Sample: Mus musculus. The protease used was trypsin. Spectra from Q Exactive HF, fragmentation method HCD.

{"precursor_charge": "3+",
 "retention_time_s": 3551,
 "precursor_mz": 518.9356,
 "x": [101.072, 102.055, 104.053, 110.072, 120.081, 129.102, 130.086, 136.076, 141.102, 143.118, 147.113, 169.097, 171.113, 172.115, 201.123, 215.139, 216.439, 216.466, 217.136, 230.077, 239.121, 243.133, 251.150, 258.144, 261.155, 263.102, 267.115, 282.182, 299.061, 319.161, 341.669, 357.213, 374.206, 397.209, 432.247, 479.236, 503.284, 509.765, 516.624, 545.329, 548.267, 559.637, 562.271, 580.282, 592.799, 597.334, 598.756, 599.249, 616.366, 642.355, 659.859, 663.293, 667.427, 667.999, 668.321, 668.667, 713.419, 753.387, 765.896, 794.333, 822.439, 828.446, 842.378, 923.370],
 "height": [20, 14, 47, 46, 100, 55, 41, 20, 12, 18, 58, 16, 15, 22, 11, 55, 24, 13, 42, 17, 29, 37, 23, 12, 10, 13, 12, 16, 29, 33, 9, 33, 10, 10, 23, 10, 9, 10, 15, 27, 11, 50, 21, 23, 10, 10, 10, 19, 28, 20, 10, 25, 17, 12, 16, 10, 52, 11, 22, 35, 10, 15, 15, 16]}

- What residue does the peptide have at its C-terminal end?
  Lysine, written K.

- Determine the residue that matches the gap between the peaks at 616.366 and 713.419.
  The observed gap, 97.053, agrees with the residue mass of proline (P), 97.053.

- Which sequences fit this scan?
  IHNNTFDPALIGDK - high

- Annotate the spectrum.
  Imm-F (120.081), y1 (147.113), y1-H2O (129.102), y7 (713.419), Imm-H (110.072), y1-NH3 (130.086), y7++ (357.213), y3 (319.161), y6 (616.366), y5 (545.329), y4 (432.247), b5 (580.282), b2 (251.150), PAL internal (282.182), b7 (842.378), y8 (828.446), b4 (479.236), DPAL internal (397.209)

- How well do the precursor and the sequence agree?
  Taking 518.9352 as the calculated m/z, the error equals +0.7 ppm.